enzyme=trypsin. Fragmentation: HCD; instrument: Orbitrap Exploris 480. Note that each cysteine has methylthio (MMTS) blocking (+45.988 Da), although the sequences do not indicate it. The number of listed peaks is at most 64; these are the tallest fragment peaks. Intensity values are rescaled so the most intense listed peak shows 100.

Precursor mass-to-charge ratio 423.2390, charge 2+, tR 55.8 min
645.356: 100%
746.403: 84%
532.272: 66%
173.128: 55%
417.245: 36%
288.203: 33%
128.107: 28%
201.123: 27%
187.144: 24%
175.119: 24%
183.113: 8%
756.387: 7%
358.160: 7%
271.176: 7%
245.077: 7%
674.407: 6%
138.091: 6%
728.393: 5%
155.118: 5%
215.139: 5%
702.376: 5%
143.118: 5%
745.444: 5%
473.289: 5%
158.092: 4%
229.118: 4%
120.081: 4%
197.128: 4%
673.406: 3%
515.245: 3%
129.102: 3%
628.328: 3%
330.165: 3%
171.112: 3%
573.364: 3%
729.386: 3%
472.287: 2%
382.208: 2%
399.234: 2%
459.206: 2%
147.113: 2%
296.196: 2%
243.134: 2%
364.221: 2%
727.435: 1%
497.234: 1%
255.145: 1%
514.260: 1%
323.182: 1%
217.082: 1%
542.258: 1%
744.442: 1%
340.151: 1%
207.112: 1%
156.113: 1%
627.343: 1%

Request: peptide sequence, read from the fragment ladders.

With m/z 423.2390 and charge 2+, the precursor has a neutral mass of 844.463 Da.

y ladder (C-terminus first), start = water + proton (19.018):
y1 175.119: +156.101 = R
y2 288.203: +113.084 = L/I
y3 417.245: +129.042 = E
y4 532.272: +115.027 = D
y5 645.356: +113.084 = L/I
y6 746.403: +101.047 = T
End of the y ladder to MH+: 99.07 = V

The matched peptide reads VTIDELR and has a calculated mass of 844.465 Da. The masses do not tell L from I, so that choice is not read from the ladders.

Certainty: 0.99
Fragment annotation:
ion	m/z
y(1)+	175.119
y(2)+	288.203
y(3)+	417.245
y(4)+	532.272
y(5)+	645.356
y(5)++	323.182
y(6)+	746.403
b(2)+	201.123
y(1)-NH3+	158.092
y(2)-NH3+	271.176
y(3)-H2O+	399.234
y(4)-H2O+	514.260
y(4)-NH3+	515.245
y(5)-H2O+	627.343
y(5)-NH3+	628.328
y(6)-H2O+	728.393
b(2)-H2O+	183.113
b(3)-H2O+	296.196
a(2)+	173.128
internal-TI-CO	187.144
internal-TI-H2O	197.128
internal-TI	215.139
internal-DE-CO	217.082
internal-ID	229.118
internal-EL	243.134
internal-DE	245.077
internal-TID	330.165
internal-IDE-H2O	340.151
internal-IDE	358.160
internal-TIDE	459.206